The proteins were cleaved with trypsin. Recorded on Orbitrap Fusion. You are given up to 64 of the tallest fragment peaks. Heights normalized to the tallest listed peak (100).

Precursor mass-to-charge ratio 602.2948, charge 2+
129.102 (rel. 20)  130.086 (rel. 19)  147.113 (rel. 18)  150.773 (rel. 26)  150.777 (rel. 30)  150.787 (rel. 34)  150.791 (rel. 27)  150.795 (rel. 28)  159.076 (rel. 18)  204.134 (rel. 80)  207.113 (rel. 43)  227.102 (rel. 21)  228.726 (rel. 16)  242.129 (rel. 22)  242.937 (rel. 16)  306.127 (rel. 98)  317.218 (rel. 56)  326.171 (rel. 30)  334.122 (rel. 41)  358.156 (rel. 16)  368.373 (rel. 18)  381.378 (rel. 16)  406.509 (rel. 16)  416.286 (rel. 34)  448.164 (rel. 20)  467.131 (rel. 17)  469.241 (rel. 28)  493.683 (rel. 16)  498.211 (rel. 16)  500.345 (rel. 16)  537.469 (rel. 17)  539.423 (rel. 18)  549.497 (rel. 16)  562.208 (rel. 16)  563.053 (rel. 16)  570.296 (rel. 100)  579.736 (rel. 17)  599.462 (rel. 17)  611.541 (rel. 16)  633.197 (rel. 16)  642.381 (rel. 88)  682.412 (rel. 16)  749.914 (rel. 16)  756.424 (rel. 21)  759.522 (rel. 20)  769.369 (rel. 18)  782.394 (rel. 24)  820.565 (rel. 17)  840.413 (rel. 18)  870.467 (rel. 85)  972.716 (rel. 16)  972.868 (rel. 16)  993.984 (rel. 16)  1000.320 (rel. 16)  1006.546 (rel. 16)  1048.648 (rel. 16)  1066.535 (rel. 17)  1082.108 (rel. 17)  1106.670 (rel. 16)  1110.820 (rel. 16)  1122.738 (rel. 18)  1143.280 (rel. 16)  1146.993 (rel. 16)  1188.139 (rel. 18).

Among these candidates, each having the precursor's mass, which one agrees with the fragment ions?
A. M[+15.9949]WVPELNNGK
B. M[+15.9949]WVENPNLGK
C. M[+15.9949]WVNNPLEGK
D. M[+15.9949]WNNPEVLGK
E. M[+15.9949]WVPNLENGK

Option D, M[+15.9949]WNNPEVLGK.

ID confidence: 99%
Labelled peaks: 570.296 [precursor-CH4SO(2+)] | 306.127 [a2] | 642.381 [y6] | 870.467 [y8] | 204.134 [y2] | 317.218 [y3] | 334.122 [b2] | 416.286 [y4] | 326.171 [int PEV] | 756.424 [y7] | 448.164 [b3] | 129.102 [y1-H2O] | 130.086 [y1-NH3] | 147.113 [y1] | 562.208 [b4] | 498.211 [b4-CH4SO]